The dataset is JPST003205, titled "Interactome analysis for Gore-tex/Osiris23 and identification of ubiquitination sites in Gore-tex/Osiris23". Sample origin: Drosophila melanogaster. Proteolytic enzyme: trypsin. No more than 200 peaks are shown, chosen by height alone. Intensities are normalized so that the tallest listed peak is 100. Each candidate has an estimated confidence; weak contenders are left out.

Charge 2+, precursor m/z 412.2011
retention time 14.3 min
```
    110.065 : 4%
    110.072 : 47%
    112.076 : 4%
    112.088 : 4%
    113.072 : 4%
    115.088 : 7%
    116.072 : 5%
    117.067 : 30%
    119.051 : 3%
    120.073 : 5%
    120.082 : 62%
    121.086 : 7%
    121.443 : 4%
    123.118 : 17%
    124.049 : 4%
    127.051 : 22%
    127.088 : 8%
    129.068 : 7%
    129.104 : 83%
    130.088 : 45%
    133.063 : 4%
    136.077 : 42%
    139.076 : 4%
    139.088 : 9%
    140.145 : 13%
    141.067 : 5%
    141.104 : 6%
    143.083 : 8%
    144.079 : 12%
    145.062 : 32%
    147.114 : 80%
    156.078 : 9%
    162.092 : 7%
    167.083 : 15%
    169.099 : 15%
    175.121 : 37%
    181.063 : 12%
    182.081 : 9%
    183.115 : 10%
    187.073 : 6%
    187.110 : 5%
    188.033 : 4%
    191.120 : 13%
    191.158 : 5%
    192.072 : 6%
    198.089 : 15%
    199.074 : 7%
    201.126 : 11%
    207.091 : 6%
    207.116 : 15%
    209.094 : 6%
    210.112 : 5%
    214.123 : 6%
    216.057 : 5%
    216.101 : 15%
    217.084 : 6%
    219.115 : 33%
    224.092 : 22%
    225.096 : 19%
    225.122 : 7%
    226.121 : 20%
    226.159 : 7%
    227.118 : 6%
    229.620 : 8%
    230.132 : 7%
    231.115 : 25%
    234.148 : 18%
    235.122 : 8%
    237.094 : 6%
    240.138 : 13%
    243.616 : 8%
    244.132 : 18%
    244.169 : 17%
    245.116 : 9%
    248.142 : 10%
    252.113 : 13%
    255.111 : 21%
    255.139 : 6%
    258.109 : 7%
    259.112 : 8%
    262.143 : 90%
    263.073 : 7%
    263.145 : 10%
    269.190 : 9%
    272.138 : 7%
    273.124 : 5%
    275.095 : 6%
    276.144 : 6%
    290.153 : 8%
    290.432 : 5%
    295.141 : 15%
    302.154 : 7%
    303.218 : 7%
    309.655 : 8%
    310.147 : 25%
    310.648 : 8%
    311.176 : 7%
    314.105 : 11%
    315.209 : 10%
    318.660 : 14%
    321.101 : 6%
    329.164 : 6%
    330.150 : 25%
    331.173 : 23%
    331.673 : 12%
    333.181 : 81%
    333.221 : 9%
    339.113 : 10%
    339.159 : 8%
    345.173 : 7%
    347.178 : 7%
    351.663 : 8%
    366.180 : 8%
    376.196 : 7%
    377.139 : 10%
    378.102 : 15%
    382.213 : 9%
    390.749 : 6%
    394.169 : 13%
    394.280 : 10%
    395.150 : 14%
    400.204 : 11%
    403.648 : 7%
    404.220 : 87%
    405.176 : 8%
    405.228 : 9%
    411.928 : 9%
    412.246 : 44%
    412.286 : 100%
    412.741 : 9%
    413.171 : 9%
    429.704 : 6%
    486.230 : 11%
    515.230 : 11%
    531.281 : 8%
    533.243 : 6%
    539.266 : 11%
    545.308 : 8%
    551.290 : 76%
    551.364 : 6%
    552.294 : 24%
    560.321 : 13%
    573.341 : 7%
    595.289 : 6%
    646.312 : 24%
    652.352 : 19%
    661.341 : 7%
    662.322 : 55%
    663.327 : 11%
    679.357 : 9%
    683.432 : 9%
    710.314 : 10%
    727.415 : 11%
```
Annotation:
147.114	y1 +K
262.143	y2 +D
333.181	y3 +A
404.220	y4 +A
551.290	y5 +F
145.062	b2 +GS
273.124	b3 +Q
129.104	y1-18
130.088	y1-17
244.132	y2-18
245.116	y2-17
661.341	y6-18
662.322	y6-17
331.173	y6-18^2
127.051	b2-18
255.111	b3-18
117.067	a2
290.153	FAA internal
347.178	QFA internal
120.082	imm F
121.086	imm F 13C
263.145	y2 13C
331.673	y6-18^2 13C
552.294	y5 13C
663.327	y6-17 13C
Possible sequences:
1) GSQFAADK, 99%
PTMs: none
Calculated mass: 822.3872 Da
Error: +0.6 ppm
Intensity explained: 38%
Protein match: Y-box protein (yps, O46173)
Protein's organism: Drosophila melanogaster